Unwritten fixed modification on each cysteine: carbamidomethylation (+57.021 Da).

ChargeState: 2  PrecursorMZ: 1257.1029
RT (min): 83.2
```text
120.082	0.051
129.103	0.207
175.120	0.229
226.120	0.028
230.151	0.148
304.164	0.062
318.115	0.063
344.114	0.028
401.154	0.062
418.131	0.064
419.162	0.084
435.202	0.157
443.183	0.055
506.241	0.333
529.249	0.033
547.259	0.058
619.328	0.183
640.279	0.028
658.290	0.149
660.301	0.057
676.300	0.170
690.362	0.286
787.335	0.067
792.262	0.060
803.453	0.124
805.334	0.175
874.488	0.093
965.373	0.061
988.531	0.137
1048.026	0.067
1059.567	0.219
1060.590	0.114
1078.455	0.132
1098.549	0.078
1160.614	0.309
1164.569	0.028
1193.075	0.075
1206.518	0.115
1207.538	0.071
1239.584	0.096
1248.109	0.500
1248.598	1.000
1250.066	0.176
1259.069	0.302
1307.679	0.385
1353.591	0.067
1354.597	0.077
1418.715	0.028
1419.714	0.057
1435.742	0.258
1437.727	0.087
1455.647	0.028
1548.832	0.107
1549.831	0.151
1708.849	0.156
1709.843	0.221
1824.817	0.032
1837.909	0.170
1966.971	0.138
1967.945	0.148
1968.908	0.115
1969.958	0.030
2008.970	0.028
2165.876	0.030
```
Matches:
1. EGMTKEECLQFTANALALAMER [99%]
Monoisotopic mass: 2512.1760 Da
Backbone bonds with an ion: 19 of 21
Protein match: Proteasome subunit beta type-6 (PSMB6, P28072)
Location: 179-200
Organism: Homo sapiens
Precursor neutral mass: 2512.191 Da
Order not shown by the fragments: E1-M3
Fragment matches:
```text
120.082	0.051 = F immonium
129.103	0.207 = none
175.120	0.229 = y1
226.120	0.028 = none
230.151	0.148 = internal TK
304.164	0.062 = y2
318.115	0.063 = b3
344.114	0.028 = none
401.154	0.062 = b4-18
418.131	0.064 = none
419.162	0.084 = b4
435.202	0.157 = y3
443.183	0.055 = none
506.241	0.333 = y4
529.249	0.033 = b5-18
547.259	0.058 = b5
619.328	0.183 = y5
640.279	0.028 = none
658.290	0.149 = b6-18
660.301	0.057 = none
676.300	0.170 = b6
690.362	0.286 = y6
787.335	0.067 = b7-18
792.262	0.060 = none
803.453	0.124 = y7
805.334	0.175 = b7
874.488	0.093 = y8
965.373	0.061 = b8
988.531	0.137 = y9
1048.026	0.067 = y18(2+)
1059.567	0.219 = y10
1060.590	0.114 = none
1078.455	0.132 = b9
1098.549	0.078 = y19(2+)
1160.614	0.309 = y11
1164.569	0.028 = none
1193.075	0.075 = none
1206.518	0.115 = b10
1207.538	0.071 = none
1239.584	0.096 = none
1248.109	0.500 = precursor-18(2+)
1248.598	1.000 = precursor-17(2+)
1250.066	0.176 = none
1259.069	0.302 = none
1307.679	0.385 = y12
1353.591	0.067 = b11
1354.597	0.077 = b11 iso1
1418.715	0.028 = y13-17
1419.714	0.057 = none
1435.742	0.258 = y13
1437.727	0.087 = none
1455.647	0.028 = none
1548.832	0.107 = y14
1549.831	0.151 = y14 iso1
1708.849	0.156 = y15
1709.843	0.221 = y15 iso1
1824.817	0.032 = none
1837.909	0.170 = y16
1966.971	0.138 = y17
1967.945	0.148 = none
1968.908	0.115 = none
1969.958	0.030 = none
2008.970	0.028 = none
2165.876	0.030 = none
```

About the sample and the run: Source species: Homo sapiens. The sample: extract: whole proteome; method: triplex SILAC (light/medium/heavy), basic reversed-phase fractionation, Q Exactive; silac mix: light DMSO, medium lenalidomide 1 uM, heavy lenalidomide 10 uM; fraction: 13. Enzyme: trypsin. Acquired with HCD fragmentation.